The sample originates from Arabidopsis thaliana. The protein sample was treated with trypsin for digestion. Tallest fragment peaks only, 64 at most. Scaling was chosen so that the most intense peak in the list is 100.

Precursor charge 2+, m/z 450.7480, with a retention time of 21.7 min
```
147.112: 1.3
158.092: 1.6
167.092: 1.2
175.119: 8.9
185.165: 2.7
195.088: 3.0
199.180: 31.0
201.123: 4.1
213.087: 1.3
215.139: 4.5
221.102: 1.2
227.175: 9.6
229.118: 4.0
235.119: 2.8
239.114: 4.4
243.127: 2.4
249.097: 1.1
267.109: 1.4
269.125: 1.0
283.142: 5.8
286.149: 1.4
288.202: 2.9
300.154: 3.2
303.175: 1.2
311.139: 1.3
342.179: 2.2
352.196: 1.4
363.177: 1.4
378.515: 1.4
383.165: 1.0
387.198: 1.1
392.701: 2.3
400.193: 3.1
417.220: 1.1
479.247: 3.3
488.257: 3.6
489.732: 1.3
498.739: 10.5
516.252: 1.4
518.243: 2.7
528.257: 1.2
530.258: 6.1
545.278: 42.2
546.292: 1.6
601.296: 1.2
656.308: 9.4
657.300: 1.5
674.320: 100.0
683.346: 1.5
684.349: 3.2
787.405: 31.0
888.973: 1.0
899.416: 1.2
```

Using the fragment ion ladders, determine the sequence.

The neutral mass is 899.481 Da for the 2+ precursor at m/z 450.7480.

Reading from the C-terminal end, the y series starts at water plus a proton (19.018):
y1 175.119: +156.101 = R
y2 303.175: +128.056 = Q
y3 417.220: +114.045 = N
y4 488.257: +71.037 = A
y5 545.278: +57.021 = G
y6 674.320: +129.042 = E
y7 787.405: +113.085 = L/I
MH+ - last y ion: 113.08 = L/I

The match is ILEGANQR (calculated mass 899.482 Da). The mass differences alone cannot distinguish L from I.

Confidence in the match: 0.99
Peak identities: 158.092: y1-NH3+, 175.119: y1+, 199.180: a2+, 227.175: b2+, 286.149: y2-NH3+, 300.154: internal LEG, 303.175: y2+, 400.193: y3-NH3+, 417.220: y3+, 488.257: y4+, 528.257: y5-NH3+, 545.278: y5+, 656.308: y6-H2O+, 657.300: y6-NH3+, 674.320: y6+, 787.405: y7+